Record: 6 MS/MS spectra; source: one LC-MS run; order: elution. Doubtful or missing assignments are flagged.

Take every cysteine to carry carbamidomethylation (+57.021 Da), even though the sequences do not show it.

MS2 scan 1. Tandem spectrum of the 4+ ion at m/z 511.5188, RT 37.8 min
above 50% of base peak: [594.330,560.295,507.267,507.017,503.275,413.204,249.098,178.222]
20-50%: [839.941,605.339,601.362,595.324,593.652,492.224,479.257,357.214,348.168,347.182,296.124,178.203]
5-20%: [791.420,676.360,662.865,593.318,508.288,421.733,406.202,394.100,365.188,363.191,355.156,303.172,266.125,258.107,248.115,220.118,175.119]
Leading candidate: QHVPEQHPKDK(gg)PSFVR - 55% or QHVPEQHPK(gg)DKPSFVR - 45%
The site of the modification is ambiguous.
Neutral mass: 2042.046 Da
Marked peaks for the first candidate:
* 249.098 = b2-17
* 594.330 = y9^2+
* 560.295 = y13^3+
* 507.267 = parent-17^4+
* 507.017 = parent-18^4+
* 605.339 = y5
* 593.652 = y14^3+ 13C
* 348.168 = b3-17
* 347.182 = b3-18
* 839.941 = y13^2+
* 492.224 = internal-PEQH
* 365.188 = b3
* 266.125 = b2
* 248.115 = b2-18
* 593.318 = y14^3+
* 662.865 = y10^2+
* 508.288 = y4
* 791.420 = y12^2+
* 303.172 = y5^2+
* 258.107 = internal-EQ
* 175.119 = y1

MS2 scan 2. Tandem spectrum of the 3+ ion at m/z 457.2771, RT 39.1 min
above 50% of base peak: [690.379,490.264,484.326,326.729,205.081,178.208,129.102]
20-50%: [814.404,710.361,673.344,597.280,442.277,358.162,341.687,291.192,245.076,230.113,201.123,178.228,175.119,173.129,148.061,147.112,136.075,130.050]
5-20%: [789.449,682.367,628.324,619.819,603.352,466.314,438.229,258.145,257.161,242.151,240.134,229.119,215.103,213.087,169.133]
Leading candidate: K(gg)KLPVSLSQQK - 70% or KK(gg)LPVSLSQQK - 25%
The site of the modification is ambiguous.
Neutral mass: 1368.809 Da
Marked peaks for the first candidate:
* 690.379 = y6
* 484.326 = b3
* 129.102 = y1-18
* 490.264 = y4
* 147.112 = y1
* 291.192 = b4^2+
* 603.352 = y5
* 258.145 = y2-17
* 466.314 = b3-18
* 257.161 = y2-18
* 789.449 = y7

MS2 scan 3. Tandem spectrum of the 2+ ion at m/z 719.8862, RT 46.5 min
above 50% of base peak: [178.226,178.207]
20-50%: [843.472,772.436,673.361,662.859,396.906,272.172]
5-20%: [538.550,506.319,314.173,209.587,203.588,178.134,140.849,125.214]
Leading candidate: (pyro)-QLEK(gg)AVSGKEPR - 90%
Neutral mass: 1437.758 Da
Order not shown by the fragments: Q1-K4, S7-E10, P11-R12
Marked peaks:
* 272.172 = y2
* 673.361 = y6
* 843.472 = y8
* 772.436 = y7

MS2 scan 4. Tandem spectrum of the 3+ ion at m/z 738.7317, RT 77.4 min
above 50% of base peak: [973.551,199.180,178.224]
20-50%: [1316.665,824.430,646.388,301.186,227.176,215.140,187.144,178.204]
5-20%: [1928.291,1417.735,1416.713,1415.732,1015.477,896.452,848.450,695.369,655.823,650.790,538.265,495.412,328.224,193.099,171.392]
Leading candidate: LITSVADVVNNDPMVGSK(gg)LK - 85%
Neutral mass: 2213.173 Da
Order not shown by the fragments: S4-V8, N10-D12, P13-V15, G16-K20
Marked peaks:
* 973.551 = y8
* 199.180 = a2
* 646.388 = y5
* 227.176 = b2
* 1316.665 = y11
* 1415.732 = y12
* 328.224 = b3

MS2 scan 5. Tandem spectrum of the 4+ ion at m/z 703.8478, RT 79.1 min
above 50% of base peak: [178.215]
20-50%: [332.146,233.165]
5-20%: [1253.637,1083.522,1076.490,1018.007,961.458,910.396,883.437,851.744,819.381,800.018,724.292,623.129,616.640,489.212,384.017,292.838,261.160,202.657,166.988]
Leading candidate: IFGESIMIGVKPCIDK(gg)SVMESSDR - 65% or IFGESIMIGVK(gg)PCIDKSVMESSDR - 20%
The site of the modification is ambiguous.
Neutral mass: 2811.362 Da
Marked peaks for the first candidate:
* 233.165 = a2
* 961.458 = y16^2+
* 1083.522 = y18^2+
* 1018.007 = y17^2+
* 724.292 = y6
* 261.160 = b2
* 910.396 = y8

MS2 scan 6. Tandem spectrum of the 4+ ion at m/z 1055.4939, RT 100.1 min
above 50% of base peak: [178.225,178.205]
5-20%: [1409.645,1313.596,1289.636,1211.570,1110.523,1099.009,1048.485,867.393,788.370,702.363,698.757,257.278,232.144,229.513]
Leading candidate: FRPASDNPYLQLSQEEEDLEMESVVTTSGVMESMK(gg)K - 60%
Neutral mass: 4217.946 Da
Marked peaks:
* 1048.485 = b9
* 788.370 = b7
* 1289.636 = b11
* 1211.570 = y10
* 1099.009 = y19-18^2+
* 867.393 = y6
* 1110.523 = y9

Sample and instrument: The sample was sourced from Homo sapiens. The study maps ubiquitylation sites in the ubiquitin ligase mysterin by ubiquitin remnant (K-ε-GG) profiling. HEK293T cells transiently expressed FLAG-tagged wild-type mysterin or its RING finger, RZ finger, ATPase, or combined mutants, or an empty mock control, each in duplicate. Cleaved with trypsin. For these measurements the instrument was Orbitrap Fusion Lumos and fragmentation was done by HCD.